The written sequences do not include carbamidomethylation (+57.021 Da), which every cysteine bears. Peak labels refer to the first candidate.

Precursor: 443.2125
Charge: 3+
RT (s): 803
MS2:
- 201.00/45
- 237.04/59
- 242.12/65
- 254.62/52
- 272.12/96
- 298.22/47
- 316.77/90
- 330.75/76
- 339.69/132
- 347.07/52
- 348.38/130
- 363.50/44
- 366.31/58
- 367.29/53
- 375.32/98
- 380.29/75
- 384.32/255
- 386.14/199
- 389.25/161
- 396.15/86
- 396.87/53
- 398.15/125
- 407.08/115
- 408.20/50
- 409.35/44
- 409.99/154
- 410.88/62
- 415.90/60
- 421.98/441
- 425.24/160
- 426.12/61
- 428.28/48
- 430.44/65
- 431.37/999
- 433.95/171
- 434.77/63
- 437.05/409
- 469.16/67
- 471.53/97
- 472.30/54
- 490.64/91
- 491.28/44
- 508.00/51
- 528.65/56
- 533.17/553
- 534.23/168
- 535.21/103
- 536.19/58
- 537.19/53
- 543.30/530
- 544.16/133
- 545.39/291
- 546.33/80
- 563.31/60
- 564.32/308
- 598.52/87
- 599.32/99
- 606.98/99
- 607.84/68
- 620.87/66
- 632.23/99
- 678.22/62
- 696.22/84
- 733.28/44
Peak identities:
  272.12 y2+
  298.22 b5++
  316.77 y5++
  339.69 b6-H2O++
  386.14 y3+
  389.25 b7-H2O++
  398.15 b7++
  437.05 precursor-H2O+++
  471.53 b8++
  490.64 y8++
  528.65 b9++
  533.17 y4+
  534.23 y4+ isotope
  632.23 y5+
  696.22 b6+
  733.28 y6+
Suggested sequence: PLHCSTVM[+15.9949]NPR
How sure: moderate
Alternative assignments: LHPTDGSSGQNSK, very weak
Different peptides fit this precursor.
Neutral mass: 1326.616 Da

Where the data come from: Recorded for this sample: run type: standard; material: synthetic tryptic peptide pool. Note that the data were acquired on Orbitrap Fusion ETD with CID fragmentation. Expect fragment mass errors of up to 0.5 m/z. These are synthetic peptides, not a digest.